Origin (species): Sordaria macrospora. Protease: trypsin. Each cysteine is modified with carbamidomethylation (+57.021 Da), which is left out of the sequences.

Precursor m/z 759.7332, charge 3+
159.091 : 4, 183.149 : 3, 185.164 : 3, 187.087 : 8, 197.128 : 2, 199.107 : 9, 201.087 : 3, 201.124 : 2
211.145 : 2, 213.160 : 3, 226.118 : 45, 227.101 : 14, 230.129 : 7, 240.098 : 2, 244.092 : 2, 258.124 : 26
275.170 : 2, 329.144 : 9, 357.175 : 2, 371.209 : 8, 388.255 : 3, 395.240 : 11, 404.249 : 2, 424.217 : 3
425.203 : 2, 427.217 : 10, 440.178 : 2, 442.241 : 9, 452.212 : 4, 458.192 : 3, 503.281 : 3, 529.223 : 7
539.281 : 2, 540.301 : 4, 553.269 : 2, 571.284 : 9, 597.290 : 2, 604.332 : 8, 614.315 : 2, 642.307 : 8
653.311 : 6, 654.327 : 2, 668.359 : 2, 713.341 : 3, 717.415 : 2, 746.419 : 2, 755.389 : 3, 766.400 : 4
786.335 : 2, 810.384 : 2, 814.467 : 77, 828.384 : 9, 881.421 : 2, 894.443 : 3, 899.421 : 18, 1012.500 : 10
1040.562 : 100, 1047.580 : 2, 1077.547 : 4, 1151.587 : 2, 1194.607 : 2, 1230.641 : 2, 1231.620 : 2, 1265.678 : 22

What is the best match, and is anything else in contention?
AWIAEQEALPQPEPLTDIQK
Estimated confidence: 99%
Runners-up: n/a

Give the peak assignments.
1040.562: y9; 814.467: y7; 226.118: int(PQ); 258.124: b2; 1265.678: y11; 899.421: b8; 227.101: int(PE); 1012.500: b9; 427.217: int(PLTD); 329.144: int(AEQ); 828.384: b7; 199.107: int(PE-CO); 571.284: b5; 442.241: b4; 371.209: b3; 604.332: y5; 230.129: a2; 653.311: int(PEPLTD); 159.091: immonium W; 540.301: int(PLTDI); 452.212: int(PQPE); 201.087: int(AE); 183.149: int(LP-CO); 503.281: y4; 388.255: y3; 810.384: b7-H2O; 881.421: b8-H2O; 668.359: int(PLTDIQ); 1151.587: y10-NH3; 275.170: y2; 357.175: int(DIQ); 211.145: int(LP); 553.269: b5-H2O; 717.415: y6

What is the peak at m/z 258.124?
m/z 258.124 corresponds to b2, i.e. the first 2 residues (AW), charge 1+.